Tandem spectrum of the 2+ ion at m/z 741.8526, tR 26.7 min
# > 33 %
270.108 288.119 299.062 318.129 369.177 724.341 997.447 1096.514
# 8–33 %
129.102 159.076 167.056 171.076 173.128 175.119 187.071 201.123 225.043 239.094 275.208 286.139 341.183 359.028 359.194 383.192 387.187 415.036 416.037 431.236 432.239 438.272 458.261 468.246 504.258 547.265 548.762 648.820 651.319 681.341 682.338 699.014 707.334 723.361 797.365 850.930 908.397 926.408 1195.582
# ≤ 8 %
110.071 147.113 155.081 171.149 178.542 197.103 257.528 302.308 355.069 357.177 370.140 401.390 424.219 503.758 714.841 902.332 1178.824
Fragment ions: y1 +K = 147.11; y2 +K = 275.21; y3 +Y = 438.27; y5 +ED = 682.34; y6 +D = 797.37; y7 +E = 926.41; y8 +A = 997.45; y9 +V = 1096.51; y9^2+ = 548.76; y10 +V = 1195.58; y11^2+ +T = 648.82; b2 +GE = 187.07; b3 +T = 288.12; b4 +V = 387.19; y1-H2O = 129.10; y7-H2O = 908.40; b3-H2O = 270.11; b4-H2O = 369.18; b5-H2O = 468.25; a2 = 159.08; a4 = 359.19; int. TV-CO = 173.13; int. TV = 201.12
Potential peptides:
1. GETVVAEDEDYKK - confident, 99%
Theoretical neutral mass: 1481.6886 Da | Error: +1.4 ppm | Share of listed intensity explained: 56% | Backbone bonds with an ion: 10 of 12 | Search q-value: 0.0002 | Order not fixed by the main ion series: G1-E2, E9-D10

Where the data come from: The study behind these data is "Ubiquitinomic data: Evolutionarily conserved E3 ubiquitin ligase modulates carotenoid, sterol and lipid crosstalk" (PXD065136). The origin of the sample is Phaffia rhodozyma. Experimental condition: strain: CBS 6938; genotype: wild type; material: cells; time: 12 h culture; extract: K-ε-GG ubiquitin remnant peptide enrichment. Proteins were subjected to digestion with trypsin. Mass spectrometer Q Exactive HF-X, fragmentation HCD.